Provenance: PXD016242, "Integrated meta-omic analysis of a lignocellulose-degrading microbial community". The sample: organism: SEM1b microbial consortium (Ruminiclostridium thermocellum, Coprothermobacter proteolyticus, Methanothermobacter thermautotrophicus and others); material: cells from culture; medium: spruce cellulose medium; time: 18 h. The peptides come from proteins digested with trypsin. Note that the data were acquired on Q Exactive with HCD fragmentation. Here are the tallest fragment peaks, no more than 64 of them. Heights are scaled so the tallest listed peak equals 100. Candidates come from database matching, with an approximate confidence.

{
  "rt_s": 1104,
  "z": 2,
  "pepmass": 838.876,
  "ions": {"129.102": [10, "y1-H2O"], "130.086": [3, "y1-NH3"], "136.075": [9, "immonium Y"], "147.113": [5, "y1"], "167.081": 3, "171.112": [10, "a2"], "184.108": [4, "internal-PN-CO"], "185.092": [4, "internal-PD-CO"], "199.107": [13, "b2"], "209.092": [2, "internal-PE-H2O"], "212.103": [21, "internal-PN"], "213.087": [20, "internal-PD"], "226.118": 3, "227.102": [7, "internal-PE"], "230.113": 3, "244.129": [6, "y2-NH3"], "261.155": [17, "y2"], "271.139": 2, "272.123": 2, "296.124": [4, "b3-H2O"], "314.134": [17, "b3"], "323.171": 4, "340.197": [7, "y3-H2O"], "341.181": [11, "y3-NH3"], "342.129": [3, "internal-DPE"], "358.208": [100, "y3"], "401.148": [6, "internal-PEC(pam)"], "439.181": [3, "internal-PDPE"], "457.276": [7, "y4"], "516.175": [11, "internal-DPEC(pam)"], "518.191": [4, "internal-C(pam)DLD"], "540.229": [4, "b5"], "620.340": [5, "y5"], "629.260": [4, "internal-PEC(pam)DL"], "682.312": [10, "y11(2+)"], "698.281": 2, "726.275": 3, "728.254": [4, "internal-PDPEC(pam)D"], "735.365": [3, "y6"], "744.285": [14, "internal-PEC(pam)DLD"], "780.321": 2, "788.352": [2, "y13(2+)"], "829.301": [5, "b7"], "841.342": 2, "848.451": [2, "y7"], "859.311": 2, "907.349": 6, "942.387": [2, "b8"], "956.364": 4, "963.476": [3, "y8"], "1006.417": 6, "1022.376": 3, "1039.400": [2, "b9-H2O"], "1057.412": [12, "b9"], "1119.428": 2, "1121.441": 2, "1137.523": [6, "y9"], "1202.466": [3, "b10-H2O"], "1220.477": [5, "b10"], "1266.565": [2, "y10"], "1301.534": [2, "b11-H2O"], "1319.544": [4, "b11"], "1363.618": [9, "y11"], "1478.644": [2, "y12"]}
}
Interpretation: TPDPEC(pam)DLDYVPNK - 90%
Mods: propionamide on C6; Elemental formula: C72H109N17O27S; Calculated mass: 1675.7400 Da; Cleavages seen: 13 of 13; Source protein: 3-oxoacyl-[acyl-carrier-protein] synthase 2 (Cthe_0932, A3DDY7); Protein's organism: Acetivibrio thermocellus; Observed mass: 1675.737 Da; Order taken from the database: none